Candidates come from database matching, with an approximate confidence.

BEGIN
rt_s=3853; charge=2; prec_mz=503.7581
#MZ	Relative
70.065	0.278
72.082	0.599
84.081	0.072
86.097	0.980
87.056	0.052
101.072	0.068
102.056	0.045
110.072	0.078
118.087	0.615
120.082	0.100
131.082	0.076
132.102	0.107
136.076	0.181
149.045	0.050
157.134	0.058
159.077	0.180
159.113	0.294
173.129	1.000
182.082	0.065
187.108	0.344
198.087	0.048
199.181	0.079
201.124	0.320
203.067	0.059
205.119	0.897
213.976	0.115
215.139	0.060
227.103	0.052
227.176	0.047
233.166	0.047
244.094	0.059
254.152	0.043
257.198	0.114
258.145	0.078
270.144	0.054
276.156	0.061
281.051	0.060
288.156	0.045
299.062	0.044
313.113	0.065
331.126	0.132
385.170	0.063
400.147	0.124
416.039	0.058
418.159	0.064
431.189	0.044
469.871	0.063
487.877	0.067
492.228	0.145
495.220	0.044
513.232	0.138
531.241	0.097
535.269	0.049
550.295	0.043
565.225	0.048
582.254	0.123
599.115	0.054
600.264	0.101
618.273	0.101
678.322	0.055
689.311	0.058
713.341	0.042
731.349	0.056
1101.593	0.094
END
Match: SLSDQSLASV (confidence 0.85); SISDQSIASV (confidence 0.10)
Mass alone cannot separate the I and L versions.
Molecular formula: C41H71N11O18; Calculated mass: 1005.4979 Da; Matched intensity: 66%; Backbone bonds with an ion: 7 of 9; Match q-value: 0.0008; Measured neutral mass: 1005.502 Da
Peak identities (best match): imm(V) 72.082 | imm(L/I) 86.097 | imm(Q) 101.072 | y1 118.087 | internal AS-CO 131.082 | internal AS 159.077 | a2 173.129 | y2-H2O 187.108 | b2 201.124 | internal SD 203.067 | y2 205.119 | internal DQ 244.094 | y3-H2O 258.145 | b3-H2O 270.144 | y3 276.156 | b3 288.156 | internal SDQ-H2O 313.113 | internal SDQ 331.126 | b4-H2O 385.170 | internal SDQS 418.159 | b5-H2O 513.232 | b5 531.241 | b6-H2O 600.264 | b6 618.273 | b7-H2O 713.341

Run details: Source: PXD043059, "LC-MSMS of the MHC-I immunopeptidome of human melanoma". In terms of species, the sample is from Homo sapiens. Conditions of this sample: extract: MHC class I immunoprecipitated peptides. These peptides were analyzed without prior protease digestion. Measured on orbitrap.